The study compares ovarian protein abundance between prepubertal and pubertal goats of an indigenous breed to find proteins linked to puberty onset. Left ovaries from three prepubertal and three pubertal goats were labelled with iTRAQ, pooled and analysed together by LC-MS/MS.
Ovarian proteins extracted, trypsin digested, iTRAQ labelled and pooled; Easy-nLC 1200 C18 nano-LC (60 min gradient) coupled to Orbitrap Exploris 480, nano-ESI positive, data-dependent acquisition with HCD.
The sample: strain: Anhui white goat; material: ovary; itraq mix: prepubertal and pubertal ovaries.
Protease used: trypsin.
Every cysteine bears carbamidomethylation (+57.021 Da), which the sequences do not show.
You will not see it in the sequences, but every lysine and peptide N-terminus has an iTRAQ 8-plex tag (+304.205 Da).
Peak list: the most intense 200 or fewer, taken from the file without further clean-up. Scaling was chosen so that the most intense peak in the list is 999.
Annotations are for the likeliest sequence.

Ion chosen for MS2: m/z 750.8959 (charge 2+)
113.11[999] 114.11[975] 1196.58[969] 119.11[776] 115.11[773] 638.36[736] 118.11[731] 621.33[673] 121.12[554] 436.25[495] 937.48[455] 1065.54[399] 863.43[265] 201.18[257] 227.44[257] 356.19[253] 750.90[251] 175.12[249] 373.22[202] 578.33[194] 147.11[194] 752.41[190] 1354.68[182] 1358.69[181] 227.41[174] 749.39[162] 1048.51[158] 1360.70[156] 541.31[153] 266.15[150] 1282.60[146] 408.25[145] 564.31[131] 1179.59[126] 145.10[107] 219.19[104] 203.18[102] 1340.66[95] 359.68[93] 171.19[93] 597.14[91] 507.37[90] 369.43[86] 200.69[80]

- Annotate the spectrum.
  m/z 113.11: reporter
m/z 114.11: reporter
m/z 115.11: reporter
m/z 118.11: reporter
m/z 119.11: reporter
m/z 121.12: reporter
m/z 175.12: y1
m/z 266.15: internal-PPA
m/z 356.19: y3-NH3
m/z 373.22: y3
m/z 408.25: a1
m/z 436.25: b1
m/z 541.31: y5
m/z 564.31: b2
m/z 621.33: b3
m/z 638.36: y6
m/z 750.90: parent^2
m/z 863.43: b5
m/z 937.48: y9
m/z 1048.51: y10-NH3
m/z 1065.54: y10

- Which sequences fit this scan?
  MQGQNPPAPTR - 99%

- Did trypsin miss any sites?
  It has none.

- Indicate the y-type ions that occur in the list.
  y1, y3, y5, y6, y9 and y10.

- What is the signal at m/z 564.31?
  m/z 564.31 is assigned as b2, that is, the first 2 residues (MQ), charge 1+.